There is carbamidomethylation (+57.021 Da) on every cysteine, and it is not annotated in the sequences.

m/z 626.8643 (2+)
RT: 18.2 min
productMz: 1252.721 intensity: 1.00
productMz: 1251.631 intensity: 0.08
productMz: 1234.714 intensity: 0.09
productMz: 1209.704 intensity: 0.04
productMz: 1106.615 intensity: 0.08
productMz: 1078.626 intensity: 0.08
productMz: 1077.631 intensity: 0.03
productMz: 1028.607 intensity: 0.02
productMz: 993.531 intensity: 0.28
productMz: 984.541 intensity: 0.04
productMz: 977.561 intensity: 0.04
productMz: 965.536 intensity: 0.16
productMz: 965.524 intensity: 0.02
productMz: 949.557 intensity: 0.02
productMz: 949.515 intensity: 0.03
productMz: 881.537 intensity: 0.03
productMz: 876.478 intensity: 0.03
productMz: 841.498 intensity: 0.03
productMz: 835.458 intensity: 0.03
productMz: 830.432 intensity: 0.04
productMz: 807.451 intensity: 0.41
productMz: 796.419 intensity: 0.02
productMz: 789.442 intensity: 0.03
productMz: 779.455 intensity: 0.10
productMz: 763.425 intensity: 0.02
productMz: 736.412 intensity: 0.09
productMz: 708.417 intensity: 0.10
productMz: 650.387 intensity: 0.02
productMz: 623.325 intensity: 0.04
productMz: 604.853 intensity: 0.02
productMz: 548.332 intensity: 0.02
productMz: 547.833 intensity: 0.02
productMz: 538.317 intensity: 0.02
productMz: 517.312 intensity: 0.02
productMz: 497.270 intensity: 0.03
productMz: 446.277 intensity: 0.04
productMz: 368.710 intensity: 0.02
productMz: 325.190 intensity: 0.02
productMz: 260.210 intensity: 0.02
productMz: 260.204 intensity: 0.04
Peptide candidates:
* GTPRPNIAWIK (very strong)
Modified residues: none | Formula: C58H93N17O14 | Calculated monoisotopic mass: 1251.7088 Da | Error: +4.2 ppm | Share of listed intensity explained: 80% | Backbone bonds with an ion: 7 of 10 | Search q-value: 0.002 | Observed mass: 1251.714 Da | Order taken from the database: G1-T2, P3-R4, P5-N6
Peak identities: 325.190 -> internal-PNI | 368.710 -> b7^2 | 446.277 -> y3 | 497.270 -> b9^2 | 517.312 -> y4 | 547.833 -> y9^2 | 548.332 -> y9^2 iso1 | 623.325 -> b6 | 708.417 -> a7 | 736.412 -> b7 | 779.455 -> a8 | 789.442 -> b8-18 | 807.451 -> b8 | 841.498 -> y7 | 965.536 -> a9 | 993.531 -> b9 | 1077.631 -> y9-17 | 1078.626 -> a10 | 1106.615 -> b10 | 1252.721 -> p

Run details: The peptides come from proteins digested with trypsin. MS instrument: timsTOF Pro.